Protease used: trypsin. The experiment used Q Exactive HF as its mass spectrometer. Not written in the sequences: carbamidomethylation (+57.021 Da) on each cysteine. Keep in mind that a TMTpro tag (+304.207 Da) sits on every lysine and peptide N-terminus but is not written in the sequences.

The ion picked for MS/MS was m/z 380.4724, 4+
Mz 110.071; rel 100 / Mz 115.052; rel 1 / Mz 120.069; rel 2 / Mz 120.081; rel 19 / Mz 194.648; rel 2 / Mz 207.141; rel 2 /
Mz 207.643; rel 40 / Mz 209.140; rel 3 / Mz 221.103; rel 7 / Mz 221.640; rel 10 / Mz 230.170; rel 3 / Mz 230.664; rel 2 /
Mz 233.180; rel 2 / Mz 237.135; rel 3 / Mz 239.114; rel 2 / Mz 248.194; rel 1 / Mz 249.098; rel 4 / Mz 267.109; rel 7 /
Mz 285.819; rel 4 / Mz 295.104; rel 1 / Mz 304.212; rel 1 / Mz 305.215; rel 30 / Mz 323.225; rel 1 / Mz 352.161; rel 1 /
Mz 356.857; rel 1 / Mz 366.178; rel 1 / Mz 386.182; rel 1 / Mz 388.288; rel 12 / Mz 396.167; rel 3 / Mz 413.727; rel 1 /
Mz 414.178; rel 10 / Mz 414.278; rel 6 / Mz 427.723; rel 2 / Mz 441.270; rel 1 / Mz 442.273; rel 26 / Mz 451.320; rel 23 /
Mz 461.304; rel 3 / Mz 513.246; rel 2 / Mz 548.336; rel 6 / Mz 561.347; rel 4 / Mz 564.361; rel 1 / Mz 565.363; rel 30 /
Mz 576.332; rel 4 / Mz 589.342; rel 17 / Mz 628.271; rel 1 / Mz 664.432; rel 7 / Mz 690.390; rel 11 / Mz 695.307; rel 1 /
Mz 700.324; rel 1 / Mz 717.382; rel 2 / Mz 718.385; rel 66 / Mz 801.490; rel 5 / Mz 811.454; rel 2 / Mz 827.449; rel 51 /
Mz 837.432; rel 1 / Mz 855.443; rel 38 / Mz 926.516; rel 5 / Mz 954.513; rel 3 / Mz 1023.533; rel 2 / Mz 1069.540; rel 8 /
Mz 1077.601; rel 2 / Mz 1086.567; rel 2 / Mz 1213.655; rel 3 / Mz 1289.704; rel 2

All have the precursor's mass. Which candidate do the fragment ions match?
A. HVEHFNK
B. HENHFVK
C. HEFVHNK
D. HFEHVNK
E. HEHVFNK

HFEHVNK, choice D.

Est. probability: 99%
Peak labels: imm(H) (110.071) | imm(F) (120.081) | internal HV-CO (209.140) | b1^2+ (221.640) | internal HV (237.135) | internal EH-CO (239.114) | internal EH-H2O (249.098) | internal EH (267.109) | b4^3+ (285.819) | intact tag (305.215) | b6^3+ (356.857) | internal EHV (366.178) | internal FEH-H2O (396.167) | internal FEH (414.178) | a1 (414.278) | b1 (442.273) | y1 (451.320) | internal FEHV (513.246) | y2-NH3 (548.336) | a2 (561.347) | y2 (565.363) | b2 (589.342) | y3 (664.432) | a3 (690.390) | b3 (718.385) | y4 (801.490) | a4 (827.449) | b4-H2O (837.432) | b4 (855.443) | a5 (926.516) | b5 (954.513) | y6 (1077.601)